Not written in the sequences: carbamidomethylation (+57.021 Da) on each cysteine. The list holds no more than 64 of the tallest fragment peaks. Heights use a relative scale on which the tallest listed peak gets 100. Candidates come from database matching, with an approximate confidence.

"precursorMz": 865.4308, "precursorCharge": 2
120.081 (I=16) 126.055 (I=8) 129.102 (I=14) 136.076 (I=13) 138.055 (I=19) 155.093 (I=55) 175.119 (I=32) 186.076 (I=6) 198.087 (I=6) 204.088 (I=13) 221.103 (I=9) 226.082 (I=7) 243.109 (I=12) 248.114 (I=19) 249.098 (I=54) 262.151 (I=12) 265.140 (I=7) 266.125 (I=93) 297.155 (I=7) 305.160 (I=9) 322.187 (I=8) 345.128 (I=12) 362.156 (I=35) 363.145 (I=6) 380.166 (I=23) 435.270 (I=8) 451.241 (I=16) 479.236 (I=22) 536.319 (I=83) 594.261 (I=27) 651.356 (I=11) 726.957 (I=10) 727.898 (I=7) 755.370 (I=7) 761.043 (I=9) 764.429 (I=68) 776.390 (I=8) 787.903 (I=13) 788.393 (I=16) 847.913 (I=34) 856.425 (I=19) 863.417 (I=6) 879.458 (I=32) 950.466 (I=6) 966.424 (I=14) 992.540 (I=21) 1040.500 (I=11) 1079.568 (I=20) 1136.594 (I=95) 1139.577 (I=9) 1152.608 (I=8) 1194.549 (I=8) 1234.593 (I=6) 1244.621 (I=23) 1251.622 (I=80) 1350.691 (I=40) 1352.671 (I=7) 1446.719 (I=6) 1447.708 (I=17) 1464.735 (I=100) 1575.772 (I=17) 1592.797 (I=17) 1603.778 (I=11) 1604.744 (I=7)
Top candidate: no reliable match

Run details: The protein sample was treated with trypsin for digestion. Fragment spectra were generated by HCD and measured on Q Exactive HF.